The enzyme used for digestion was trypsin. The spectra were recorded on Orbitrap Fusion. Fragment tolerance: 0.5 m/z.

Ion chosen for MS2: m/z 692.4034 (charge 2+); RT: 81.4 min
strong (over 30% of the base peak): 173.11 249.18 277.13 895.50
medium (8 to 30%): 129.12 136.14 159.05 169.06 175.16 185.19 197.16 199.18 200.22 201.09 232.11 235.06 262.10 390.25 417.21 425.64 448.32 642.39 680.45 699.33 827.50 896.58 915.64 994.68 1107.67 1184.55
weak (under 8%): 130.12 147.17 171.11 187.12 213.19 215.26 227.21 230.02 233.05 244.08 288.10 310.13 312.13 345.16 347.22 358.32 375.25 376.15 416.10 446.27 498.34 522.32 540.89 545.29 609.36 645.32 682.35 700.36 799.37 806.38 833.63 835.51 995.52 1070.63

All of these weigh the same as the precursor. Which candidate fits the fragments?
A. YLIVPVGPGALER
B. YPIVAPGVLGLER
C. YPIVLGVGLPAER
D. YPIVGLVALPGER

Option: A; peptide: YLIVPVGPGALER. b and y ions matched to peaks: 11 for A, 2 for B, 4 for C and 2 for D.

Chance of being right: 99%
Labelled peaks: y1 = 175.16; a2 = 249.18; b2 = 277.13; b3 = 390.25; y3 = 417.21; y9++ = 448.32; y5 = 545.29; y6 = 642.39; y7-NH3 = 682.35; y7 = 699.33; y7 13C = 700.36; y9 = 895.50; b9 = 896.58; y10 = 994.68; y10 13C = 995.52; y11 = 1107.67